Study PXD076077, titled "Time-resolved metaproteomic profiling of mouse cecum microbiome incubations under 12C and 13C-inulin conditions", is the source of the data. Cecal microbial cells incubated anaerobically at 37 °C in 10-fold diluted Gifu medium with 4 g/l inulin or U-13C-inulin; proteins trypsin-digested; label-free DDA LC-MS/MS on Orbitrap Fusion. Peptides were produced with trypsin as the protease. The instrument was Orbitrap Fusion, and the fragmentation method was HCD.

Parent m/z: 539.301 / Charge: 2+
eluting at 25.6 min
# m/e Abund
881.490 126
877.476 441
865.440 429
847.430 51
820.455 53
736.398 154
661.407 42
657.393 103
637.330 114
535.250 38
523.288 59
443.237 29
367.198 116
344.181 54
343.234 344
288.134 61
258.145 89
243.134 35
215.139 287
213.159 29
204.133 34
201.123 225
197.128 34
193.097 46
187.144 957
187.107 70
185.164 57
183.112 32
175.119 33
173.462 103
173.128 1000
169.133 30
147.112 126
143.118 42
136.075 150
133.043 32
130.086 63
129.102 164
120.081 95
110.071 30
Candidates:
  SLGYTNVPVK | 99%
PTMs: none
Formula: C49H80N12O15
Explained intensity: 48%
Cleavages seen: 5 of 9
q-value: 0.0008
Stretches of unproven order: S1-L2, T5-V7, P8-V9
Ions assigned:
147.112 y1
343.234 y3
657.393 y6
820.455 y7
877.476 y8
201.123 b2
258.145 b3
129.102 y1-H2O
130.086 y1-NH3
183.112 b2-H2O
173.128 a2
169.133 internal VP-CO
197.128 internal VP
136.075 Y immonium